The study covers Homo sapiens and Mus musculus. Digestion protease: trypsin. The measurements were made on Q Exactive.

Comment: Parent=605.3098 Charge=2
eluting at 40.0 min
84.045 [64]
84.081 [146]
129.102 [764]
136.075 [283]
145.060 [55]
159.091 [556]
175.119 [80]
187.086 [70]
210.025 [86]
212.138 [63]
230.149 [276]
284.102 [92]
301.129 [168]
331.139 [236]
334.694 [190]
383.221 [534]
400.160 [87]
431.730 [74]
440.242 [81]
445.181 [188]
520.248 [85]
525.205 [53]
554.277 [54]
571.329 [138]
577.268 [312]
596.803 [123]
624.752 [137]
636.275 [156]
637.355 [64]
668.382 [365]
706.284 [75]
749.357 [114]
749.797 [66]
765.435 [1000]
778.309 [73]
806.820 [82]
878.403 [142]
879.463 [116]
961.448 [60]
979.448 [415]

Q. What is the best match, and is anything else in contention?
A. SGWNPPPGNRK
Chance of being right: 0.99

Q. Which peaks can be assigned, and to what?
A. 84.081 = imm K-NH3, 129.102 = y1-H2O, 145.060 = b2, 159.091 = imm W, 301.129 = WN internal, 331.139 = b3, 334.694 = y6 2+, 383.221 = y7 2+, 431.730 = y8-NH3 2+, 440.242 = y8 2+, 445.181 = b4, 525.205 = b5-NH3, 571.329 = y5, 668.382 = y6, 765.435 = y7

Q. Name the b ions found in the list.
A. b2, b3 and b4.